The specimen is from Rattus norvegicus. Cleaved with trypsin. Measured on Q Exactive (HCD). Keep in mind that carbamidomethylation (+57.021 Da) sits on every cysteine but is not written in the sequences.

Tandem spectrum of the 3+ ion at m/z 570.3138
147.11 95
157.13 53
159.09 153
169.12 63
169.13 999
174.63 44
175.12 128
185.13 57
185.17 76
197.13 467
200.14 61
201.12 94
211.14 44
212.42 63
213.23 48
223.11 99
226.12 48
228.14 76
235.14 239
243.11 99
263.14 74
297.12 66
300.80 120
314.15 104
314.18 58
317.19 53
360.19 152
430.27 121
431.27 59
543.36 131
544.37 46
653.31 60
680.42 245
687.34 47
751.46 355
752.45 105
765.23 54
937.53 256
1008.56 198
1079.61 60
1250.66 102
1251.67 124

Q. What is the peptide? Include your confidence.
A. PVYVGNAAWAHILAAR
Confidence in the match: confident, 99%

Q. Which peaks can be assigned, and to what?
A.
- 157.13: int LA-CO
- 159.09: W immonium
- 169.13: a2
- 175.12: y1
- 185.13: int LA
- 197.13: b2
- 235.14: int VY-CO
- 243.11: int GNA
- 263.14: int VY
- 314.15: int GNAA
- 317.19: y3
- 360.19: b3
- 430.27: y4
- 543.36: y5
- 680.42: y6
- 751.46: y7
- 937.53: y8
- 1008.56: y9
- 1079.61: y10
- 1250.66: y12
- 1251.67: y12 isotope

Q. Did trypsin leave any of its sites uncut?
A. Missed cleavages: none.

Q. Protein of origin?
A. NADPH-dependent 3-keto-steroid reductase Hsd3b5 (Hsd3b5, P27364), residues 223 to 238; number of other genes with the same peptide: 1.

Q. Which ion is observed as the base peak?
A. The signal at m/z 169.13 is annotated a2: the first 2 residues (PV), charge 1+, minus CO.

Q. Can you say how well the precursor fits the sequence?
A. Using the theoretical m/z of 570.3142, one obtains an error of -0.8 ppm.